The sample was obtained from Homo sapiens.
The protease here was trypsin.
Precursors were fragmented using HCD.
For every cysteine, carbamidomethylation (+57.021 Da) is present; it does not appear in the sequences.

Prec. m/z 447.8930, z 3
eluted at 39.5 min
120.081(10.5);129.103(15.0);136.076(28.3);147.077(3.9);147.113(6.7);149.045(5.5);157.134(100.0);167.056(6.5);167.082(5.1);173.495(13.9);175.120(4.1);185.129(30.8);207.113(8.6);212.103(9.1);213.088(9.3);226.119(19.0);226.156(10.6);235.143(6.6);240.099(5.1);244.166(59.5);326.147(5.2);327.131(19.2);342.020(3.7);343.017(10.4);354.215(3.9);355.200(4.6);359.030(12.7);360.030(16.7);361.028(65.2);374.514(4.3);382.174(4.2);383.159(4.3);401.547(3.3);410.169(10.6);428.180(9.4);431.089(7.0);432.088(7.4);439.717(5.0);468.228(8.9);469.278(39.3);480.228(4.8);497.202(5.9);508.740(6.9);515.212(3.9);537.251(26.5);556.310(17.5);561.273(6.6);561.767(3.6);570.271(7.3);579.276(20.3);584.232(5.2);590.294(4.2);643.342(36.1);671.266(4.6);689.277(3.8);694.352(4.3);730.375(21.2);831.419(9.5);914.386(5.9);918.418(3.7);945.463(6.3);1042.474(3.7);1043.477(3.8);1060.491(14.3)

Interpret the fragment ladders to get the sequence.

The precursor sits at m/z 447.8930 with charge 3+, so the neutral mass is 1340.657 Da.

y series read C-terminus first; origin at water plus a proton (19.018):
y1 147.113: +128.095 = K
y2 244.166: +97.053 = P
y4 469.278: +225.112 = a gap that fits P + Q (order open)
y5 556.310: +87.032 = S
y6 643.342: +87.032 = S
y7 730.375: +87.033 = S
y8 831.419: +101.044 = T
y9 945.463: +114.044 = N
y10 1060.491: +115.028 = possibly D
From the last y ion to the whole peptide (MH+): 281.17 = an unresolved gap

From these steps alone: (281.17 Da)(115.028 Da)NTSSS(225.112 Da)PK.

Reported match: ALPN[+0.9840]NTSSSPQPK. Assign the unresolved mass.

The gap of 281.17 is ALP, calculated 281.174.
The gap of 115.028 is N[+0.9840], calculated 115.027.
The gap of 225.112 is PQ, calculated 225.111.
The peptide's calculated mass is 1340.657 Da.

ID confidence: 0.85
Runners-up: ALPNN[+0.9840]TSSSPQPK - 0.15
Explained peaks (best match): 147.113 is y_1, 244.166 is y_2, 469.278 is y_4, 235.143 is y_4^2, 556.310 is y_5, 643.342 is y_6, 730.375 is y_7, 831.419 is y_8, 945.463 is y_9, 1060.491 is y_10, 579.276 is y_11^2, 185.129 is b_2, 129.103 is y_1-H2O, 226.156 is y_2-H2O, 354.215 is y_3-H2O, 355.200 is y_3-NH3, 1042.474 is y_10-H2O, 570.271 is y_11-H2O^2, 157.134 is a_2, 213.088 is internal-PN[+0.9840], 226.119 is internal-PQ, 327.131 is internal-PN[+0.9840]N, 428.180 is internal-PN[+0.9840]NT, 515.212 is internal-PN[+0.9840]NTS, 1043.477 is y_10-H2O isotope